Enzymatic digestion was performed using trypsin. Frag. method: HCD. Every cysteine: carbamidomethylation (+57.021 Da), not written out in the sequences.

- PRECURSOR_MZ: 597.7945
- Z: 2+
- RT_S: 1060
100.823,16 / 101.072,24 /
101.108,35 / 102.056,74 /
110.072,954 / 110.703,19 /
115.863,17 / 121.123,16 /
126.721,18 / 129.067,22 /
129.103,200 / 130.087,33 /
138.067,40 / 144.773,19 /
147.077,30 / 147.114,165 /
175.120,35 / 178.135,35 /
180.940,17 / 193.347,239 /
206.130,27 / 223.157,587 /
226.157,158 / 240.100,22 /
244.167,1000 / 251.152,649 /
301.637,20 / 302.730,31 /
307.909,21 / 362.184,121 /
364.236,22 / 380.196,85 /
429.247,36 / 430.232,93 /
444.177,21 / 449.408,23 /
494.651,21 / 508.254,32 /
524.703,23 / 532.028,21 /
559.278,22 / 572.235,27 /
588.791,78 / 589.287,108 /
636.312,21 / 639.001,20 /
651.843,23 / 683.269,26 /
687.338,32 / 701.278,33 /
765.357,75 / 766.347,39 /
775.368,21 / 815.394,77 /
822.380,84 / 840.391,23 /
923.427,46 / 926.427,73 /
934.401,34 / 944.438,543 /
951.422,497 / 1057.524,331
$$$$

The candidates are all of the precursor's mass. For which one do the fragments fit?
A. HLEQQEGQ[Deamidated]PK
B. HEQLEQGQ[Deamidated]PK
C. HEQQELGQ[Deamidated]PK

Candidate A. The b and y ions that match come to 15 for A, 9 for B and 7 for C.

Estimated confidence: very strong
Annotation: 244.167 = y_2+, 110.072 = immonium H, 251.152 = b_2+, 223.157 = a_2+, 944.438 = y_8+, 951.422 = b_8+, 1057.524 = y_9+, 129.103 = y_1-H2O+, 147.114 = y_1+, 226.157 = y_2-H2O+, 362.184 = b_3-H2O+, 589.287 = parent-NH3++, 430.232 = y_4+, 380.196 = b_3+, 822.380 = b_7+, 588.791 = parent-H2O++, 815.394 = y_7+, 765.357 = b_6+, 102.056 = immonium E, 926.427 = y_8-H2O+, 923.427 = a_8+, 101.108 = immonium K, 934.401 = b_8-NH3+, 130.087 = y_1-NH3+, 687.338 = y_6+, 508.254 = b_4+, 101.072 = immonium Q, 559.278 = y_5+, 444.177 = internal QEGQ[Deamidated], 636.312 = b_5+